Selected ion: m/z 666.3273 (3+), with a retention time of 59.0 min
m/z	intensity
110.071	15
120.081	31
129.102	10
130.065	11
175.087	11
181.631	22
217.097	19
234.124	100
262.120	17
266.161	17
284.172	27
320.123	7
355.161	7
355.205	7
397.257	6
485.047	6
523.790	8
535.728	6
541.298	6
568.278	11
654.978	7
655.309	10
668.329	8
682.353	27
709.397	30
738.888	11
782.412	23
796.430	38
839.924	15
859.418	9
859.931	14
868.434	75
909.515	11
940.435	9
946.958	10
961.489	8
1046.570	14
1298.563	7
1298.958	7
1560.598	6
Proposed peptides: {"NFGDSITTDHISPAGSIHK": "99%"}
Mods: none; Formula: C86H133N25O30; Protein match: Aconitate hydratase 1 (ACO1, Q42560); Termini: one end was not made by the enzyme; Order not shown by the fragments: N1-F2, T7-D9, P13-S16, H18-K19
Explained peaks:
ion	m/z
Imm-H	110.071
Imm-F	120.081
y1-H2O	129.102
a2	234.124
b2	262.120
y2-H2O	266.161
y2	284.172
internal-FGD	320.123
y7(2+)	355.205
y3	397.257
y10(2+)	523.790
b10-H2O(2+)	535.728
y13(2+)	682.353
y7	709.397
y14(2+)	738.888
y15(2+)	782.412
y8	796.430
y16(2+)	839.924
y17-NH3(2+)	859.931
y17(2+)	868.434
y9	909.515
y10	1046.570

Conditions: The origin of the sample is Arabidopsis thaliana. Recorded for this sample: genotype: DCS1 overexpression (YFP tag); treatment: immunoprecipitation bait DCS1 (YFP tag). Proteolysis: trypsin. Spectra from Orbitrap Fusion, fragmentation method HCD.